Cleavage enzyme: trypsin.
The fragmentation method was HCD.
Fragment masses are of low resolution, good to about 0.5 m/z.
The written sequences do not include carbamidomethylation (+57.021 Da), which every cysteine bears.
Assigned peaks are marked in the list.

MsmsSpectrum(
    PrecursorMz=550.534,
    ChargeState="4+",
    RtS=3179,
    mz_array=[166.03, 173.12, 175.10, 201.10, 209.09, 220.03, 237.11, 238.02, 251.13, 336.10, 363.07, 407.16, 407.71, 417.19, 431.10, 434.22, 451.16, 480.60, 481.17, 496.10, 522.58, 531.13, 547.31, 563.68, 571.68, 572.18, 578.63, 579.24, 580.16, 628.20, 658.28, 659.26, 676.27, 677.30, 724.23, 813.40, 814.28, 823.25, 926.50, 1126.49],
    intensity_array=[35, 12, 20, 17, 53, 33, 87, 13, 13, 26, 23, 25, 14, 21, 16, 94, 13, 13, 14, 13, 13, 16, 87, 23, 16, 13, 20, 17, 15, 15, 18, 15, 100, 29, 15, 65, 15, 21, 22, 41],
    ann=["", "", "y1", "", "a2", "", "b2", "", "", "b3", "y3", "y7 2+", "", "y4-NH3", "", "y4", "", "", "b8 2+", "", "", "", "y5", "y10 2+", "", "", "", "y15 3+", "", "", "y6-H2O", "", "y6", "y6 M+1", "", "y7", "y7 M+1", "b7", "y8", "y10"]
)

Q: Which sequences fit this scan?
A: VHVEDENHISLLHELASTR, probability 0.99